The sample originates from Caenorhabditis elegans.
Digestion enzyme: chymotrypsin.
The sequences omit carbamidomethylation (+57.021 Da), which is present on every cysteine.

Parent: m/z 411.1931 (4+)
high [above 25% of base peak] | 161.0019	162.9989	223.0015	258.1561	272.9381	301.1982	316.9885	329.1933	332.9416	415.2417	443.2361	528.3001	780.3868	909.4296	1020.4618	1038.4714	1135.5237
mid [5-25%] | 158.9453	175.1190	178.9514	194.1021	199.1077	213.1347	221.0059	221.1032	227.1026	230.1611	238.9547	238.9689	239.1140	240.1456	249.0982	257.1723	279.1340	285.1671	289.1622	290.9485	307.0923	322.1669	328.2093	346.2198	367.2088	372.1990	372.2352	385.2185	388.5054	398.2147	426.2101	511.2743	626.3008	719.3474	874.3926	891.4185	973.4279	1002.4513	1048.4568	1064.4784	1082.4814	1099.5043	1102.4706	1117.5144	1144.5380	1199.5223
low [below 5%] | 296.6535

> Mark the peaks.
mz,ion
175.1190,y1 +R
289.1622,y2 +N
296.6535,y4 2+ +RM(ox)
973.4279,y7 +EHD
1102.4706,y8 +E
1199.5223,y9 +P
258.1561,b2 +RT
329.1933,b3 +A
443.2361,b4 +N
372.1990,y3-CH4SO
528.3001,y4-CH4SO
780.3868,y6-CH4SO
909.4296,y7-CH4SO
1038.4714,y8-CH4SO
1135.5237,y9-CH4SO
240.1456,b2-H2O
426.2101,b4-NH3
230.1611,a2
301.1982,a3
415.2417,a4

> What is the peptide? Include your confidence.
RTANPEEHDRM(ox)NR
P(correct): 99%
Next best: none